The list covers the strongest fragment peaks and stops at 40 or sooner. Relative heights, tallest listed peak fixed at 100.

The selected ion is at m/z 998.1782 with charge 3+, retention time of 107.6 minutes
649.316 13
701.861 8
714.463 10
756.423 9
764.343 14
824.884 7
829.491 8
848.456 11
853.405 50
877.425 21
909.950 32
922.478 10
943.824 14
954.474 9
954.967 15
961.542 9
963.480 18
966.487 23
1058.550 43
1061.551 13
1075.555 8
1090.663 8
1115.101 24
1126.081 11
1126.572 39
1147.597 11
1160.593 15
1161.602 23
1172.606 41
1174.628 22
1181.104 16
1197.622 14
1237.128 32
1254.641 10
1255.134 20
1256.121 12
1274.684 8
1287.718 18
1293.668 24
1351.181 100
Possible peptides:
1. YKDLQ(deam)DIIAILGMDELSEDDKQIVAR - confident, 99%
Modified residues: deamidation on Q5 | Monoisotopic mass: 2991.5111 Da | Mass error: +0.6 ppm | Share of listed intensity explained: 67% | Observed mass: 2991.513 Da
Ion assignments: 649.316 b5 | 701.861 y12²⁺ | 714.463 y6 | 764.343 b6 | 824.884 y14²⁺ | 829.491 y7 | 853.405 y15²⁺ | 877.425 b7 | 909.950 y16²⁺ | 943.824 y25³⁺ | 966.487 y17²⁺ | 1058.550 y19²⁺ | 1061.551 b9 | 1115.101 y20²⁺ | 1160.593 y10 | 1172.606 y21²⁺ | 1174.628 b10 | 1237.128 y22²⁺ | 1287.718 b11 | 1293.668 y23²⁺ | 1351.181 y24²⁺

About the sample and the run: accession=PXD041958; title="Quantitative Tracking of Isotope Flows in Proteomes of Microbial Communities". Sample conditions: organism: acid mine drainage microbial community; material: biofilm; time: time point 0; setting: laboratory bioreactor, 40 °C, aerobic. The protease used was trypsin. The instrument was LTQ Orbitrap Velos, and the fragmentation method was CID.